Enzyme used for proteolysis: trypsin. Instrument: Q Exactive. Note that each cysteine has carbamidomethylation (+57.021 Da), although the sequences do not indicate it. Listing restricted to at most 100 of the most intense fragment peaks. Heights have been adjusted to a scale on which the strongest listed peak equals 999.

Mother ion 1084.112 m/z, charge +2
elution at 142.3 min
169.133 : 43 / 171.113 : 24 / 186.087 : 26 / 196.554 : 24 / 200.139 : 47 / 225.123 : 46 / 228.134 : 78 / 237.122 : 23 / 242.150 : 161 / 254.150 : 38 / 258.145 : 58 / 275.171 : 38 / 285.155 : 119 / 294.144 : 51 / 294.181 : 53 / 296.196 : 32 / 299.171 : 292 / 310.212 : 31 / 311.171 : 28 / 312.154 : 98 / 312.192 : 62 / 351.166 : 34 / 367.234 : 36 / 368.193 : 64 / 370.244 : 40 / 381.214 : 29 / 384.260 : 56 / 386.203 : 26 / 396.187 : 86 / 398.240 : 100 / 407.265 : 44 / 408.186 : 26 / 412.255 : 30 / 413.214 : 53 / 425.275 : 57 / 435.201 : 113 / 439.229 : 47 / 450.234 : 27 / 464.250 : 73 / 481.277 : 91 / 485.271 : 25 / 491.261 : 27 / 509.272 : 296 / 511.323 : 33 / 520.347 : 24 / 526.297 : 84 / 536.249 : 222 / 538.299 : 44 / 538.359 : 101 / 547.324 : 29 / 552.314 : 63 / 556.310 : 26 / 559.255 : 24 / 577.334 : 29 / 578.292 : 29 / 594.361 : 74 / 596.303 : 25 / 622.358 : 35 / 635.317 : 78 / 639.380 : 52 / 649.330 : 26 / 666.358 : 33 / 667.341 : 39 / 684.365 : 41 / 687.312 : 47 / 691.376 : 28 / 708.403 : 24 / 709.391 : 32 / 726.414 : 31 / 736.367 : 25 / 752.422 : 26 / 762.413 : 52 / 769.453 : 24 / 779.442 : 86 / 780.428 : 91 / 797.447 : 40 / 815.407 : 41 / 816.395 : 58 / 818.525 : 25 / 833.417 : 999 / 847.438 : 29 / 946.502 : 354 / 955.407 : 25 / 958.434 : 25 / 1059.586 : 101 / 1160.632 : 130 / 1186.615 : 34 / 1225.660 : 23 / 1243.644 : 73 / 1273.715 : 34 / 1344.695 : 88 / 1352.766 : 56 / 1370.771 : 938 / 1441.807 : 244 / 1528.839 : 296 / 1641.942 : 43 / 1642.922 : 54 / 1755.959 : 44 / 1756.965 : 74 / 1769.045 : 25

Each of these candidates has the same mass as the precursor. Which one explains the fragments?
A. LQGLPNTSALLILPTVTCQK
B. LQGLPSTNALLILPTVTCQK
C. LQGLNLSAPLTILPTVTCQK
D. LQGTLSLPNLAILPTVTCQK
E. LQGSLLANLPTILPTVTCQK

C

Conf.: very high, 99%
Ion assignments: 833.417 y_7 | 1370.771 y_12 | 946.502 y_8 | 509.272 b_5-NH3 | 1528.839 y_14 | 299.171 b_3 | 1441.807 y_13 | 536.249 y_4 | 242.150 b_2 | 1160.632 y_10 | 285.155 internal GLN | 435.201 y_3 | 538.359 internal PLTIL | 1059.586 y_9 | 398.240 internal GLNL | 780.428 b_8-NH3 | 779.442 b_8-H2O | 526.297 b_5 | 228.134 internal LN | 635.317 y_5 | 1756.965 y_16 M+1 | 312.192 internal PLT | 258.145 y_2-NH3 | 816.395 y_7-NH3 | 425.275 internal PLTI | 384.260 a_4 | 1352.766 y_12-H2O | 294.181 internal PLT-H2O | 413.214 internal QGLN | 639.380 b_6 | 200.139 internal LN-CO | 687.312 internal PTVTCQ | 225.123 b_2-NH3 | 1755.959 y_16 | 815.407 y_7-H2O | 797.447 b_8 | 275.171 y_2 | 622.358 b_6-NH3 | 1273.715 y_11 | 709.391 b_7-NH3 | 726.414 b_7 | 412.255 b_4 | 186.087 internal QG | 386.203 internal NLSA | 736.367 y_6 | 708.403 b_7-H2O | 769.453 a_8 | 559.255 internal PTVTC | 171.113 internal GL